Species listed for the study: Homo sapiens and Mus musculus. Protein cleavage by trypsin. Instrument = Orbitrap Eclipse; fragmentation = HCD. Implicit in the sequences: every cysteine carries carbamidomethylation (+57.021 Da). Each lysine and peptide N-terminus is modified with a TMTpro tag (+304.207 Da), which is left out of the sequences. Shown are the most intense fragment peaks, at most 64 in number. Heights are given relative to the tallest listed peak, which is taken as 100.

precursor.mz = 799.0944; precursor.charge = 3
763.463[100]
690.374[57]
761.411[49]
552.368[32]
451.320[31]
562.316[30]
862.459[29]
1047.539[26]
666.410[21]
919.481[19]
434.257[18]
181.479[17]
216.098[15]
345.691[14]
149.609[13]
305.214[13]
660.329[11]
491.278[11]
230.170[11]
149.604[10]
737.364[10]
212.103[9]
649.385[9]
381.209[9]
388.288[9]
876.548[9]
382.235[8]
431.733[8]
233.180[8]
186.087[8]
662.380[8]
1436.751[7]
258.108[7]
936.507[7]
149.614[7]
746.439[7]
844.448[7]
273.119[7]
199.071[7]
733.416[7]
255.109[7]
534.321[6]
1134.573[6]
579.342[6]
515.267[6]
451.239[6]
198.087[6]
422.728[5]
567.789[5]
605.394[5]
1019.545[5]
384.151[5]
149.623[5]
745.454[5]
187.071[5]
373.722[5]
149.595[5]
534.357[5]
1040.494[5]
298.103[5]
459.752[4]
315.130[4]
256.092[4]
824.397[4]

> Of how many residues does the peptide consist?
A total of 18 residues.

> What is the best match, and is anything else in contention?
EGAQATGQSQGEALPNTK
P(correct): 99%

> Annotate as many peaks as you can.
763.463,y4
690.374,b4
761.411,b5
552.368,y2
451.320,y1
562.316,b3
862.459,b6
1047.539,b8
666.410,y3
919.481,b7
434.257,b1
216.098,QS internal
305.214,tag ion
491.278,b2
212.103,PN internal
649.385,y3-NH3
876.548,y5
382.235,y4^2
186.087,GQ internal
662.380,a4
258.108,GEA internal
746.439,y4-NH3
844.448,b6-H2O
273.119,GQS internal
733.416,a5
255.109,GQS-H2O internal
534.321,a3
1134.573,b9
198.087,QS-H2O internal
1019.545,a8
745.454,y4-H2O
187.071,GE internal
373.722,y4-NH3^2
534.357,y2-H2O
315.130,QGE internal

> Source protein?
Armadillo repeat containing, X-linked 4 (Armcx4, E9PWM3, Mus musculus), residues 485 to 502.

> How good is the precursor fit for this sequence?
A theoretical m/z of 799.0951 puts the error at -0.9 ppm.

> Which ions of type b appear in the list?
b1, b2, b3, b4, b5, b6, b7, b8 and b9.